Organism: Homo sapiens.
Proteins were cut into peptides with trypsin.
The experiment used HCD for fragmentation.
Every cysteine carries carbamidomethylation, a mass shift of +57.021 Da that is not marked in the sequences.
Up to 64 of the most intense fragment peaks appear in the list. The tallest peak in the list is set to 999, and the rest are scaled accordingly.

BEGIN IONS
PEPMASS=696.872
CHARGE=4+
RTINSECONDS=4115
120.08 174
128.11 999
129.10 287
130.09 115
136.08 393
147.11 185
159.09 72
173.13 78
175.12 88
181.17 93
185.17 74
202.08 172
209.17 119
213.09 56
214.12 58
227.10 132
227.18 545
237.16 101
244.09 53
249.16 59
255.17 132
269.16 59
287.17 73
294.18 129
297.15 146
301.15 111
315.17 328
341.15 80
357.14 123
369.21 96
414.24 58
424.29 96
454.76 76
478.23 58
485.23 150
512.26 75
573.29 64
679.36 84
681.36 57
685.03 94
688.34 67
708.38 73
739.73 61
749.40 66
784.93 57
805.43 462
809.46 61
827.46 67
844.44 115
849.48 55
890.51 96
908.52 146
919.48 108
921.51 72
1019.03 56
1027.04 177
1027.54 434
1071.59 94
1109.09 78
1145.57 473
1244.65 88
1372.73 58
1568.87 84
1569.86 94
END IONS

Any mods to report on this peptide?
Reportable modification: yes; acetylation on the N-terminus.

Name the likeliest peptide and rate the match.
(ac)-LVNSLYPDGSKPVKVPENPPSMVFK (confidence 99%)

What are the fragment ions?
120.08 imm. F, 128.11 a1, 129.10 y1-H2O, 130.09 y1-NH3, 136.08 imm. Y, 147.11 y1, 202.08 internal NS, 213.09 internal PD, 214.12 internal VN, 227.10 internal PE, 227.18 a2, 237.16 b2-H2O, 244.09 internal EN, 255.17 b2, 294.18 y2, 297.15 y5-H2O^2, 301.15 internal VNS, 315.17 internal NSL, 341.15 internal PEN, 357.14 internal PDGS, 369.21 b3, 414.24 internal VNSL, 424.29 internal PVKV, 478.23 internal NSLY, 485.23 internal PDGSK, 512.26 internal PPSMV, 573.29 y10^2, 685.03 y19^3, 708.38 y6, 784.93 y14^2, 805.43 y7, 919.48 y8, 1027.04 y19^2, 1145.57 y10, 1244.65 y11, 1372.73 y12, 1568.87 y14, 1569.86 y14 isotope

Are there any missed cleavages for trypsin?
Total missed: 1 (after K14).

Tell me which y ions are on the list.
y1, y2, y6, y7, y8, y10, y11, y12, y14 and y19.